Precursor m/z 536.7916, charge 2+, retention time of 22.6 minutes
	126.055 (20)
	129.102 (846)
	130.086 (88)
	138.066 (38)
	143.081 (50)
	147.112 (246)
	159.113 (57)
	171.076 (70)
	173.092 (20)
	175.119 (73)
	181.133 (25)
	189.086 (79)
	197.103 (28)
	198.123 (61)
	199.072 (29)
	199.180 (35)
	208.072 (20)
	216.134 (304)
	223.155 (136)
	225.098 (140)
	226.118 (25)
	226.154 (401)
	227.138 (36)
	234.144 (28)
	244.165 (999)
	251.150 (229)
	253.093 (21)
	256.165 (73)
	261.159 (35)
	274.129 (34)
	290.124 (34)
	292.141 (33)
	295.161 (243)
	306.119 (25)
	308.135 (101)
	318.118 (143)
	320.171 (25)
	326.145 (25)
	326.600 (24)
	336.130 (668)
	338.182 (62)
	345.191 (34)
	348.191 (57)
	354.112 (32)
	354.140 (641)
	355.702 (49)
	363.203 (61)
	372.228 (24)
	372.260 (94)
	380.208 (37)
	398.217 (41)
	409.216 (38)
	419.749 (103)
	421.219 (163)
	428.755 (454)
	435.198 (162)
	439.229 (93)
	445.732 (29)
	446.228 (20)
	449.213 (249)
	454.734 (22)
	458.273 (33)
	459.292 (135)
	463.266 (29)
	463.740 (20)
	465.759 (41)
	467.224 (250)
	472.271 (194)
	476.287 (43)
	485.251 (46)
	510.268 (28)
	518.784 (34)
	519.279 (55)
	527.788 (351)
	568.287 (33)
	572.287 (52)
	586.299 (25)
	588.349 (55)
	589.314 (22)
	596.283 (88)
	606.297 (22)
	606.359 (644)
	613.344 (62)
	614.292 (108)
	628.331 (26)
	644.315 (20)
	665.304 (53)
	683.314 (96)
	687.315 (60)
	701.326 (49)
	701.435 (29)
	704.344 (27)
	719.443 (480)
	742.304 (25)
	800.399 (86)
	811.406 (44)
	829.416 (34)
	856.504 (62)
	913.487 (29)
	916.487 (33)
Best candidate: ESHLFSKPK (almost certain, 99%)
Modifications: none
Mass error: -2.5 ppm
Bond coverage: 8 of 8
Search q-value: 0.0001
Neutral mass: 1071.569 Da
Fragment matches:
y1-H2O 129.102
y1-NH3 130.086
y1 147.112
a2 189.086
int. SH-CO 197.103
int. SK-H2O 198.123
b2-H2O 199.072
int. SK 216.134
int. HL-CO 223.155
int. SH 225.098
y2-H2O 226.154
y2-NH3 227.138
y2 244.165
int. HL 251.150
int. LF 261.159
int. SHL-H2O 320.171
a3 326.145
b3-H2O 336.130
int. SHL 338.182
int. FSK-H2O 345.191
int. LFS 348.191
b3 354.140
int. FSK 363.203
y3 372.260
int. HLF 398.217
y7-H2O++ 419.749
y7++ 428.755
a4 439.229
b4-H2O 449.213
b8-H2O++ 454.734
y4 459.292
y8-H2O++ 463.266
b8++ 463.740
b4 467.224
y8++ 472.271
int. LFSK 476.287
int. SHLF 485.251
parent-H2O++ 527.788
a5 586.299
y5-H2O 588.349
b5-H2O 596.283
y5 606.359
b5 614.292
b6-H2O 683.314
b6 701.326
y6-H2O 701.435
y6 719.443
b7-H2O 811.406
b7 829.416
y7 856.504

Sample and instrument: Sample species: Marchantia polymorpha. Proteolysis: trypsin. Acquired on Orbitrap Exploris 480 with HCD.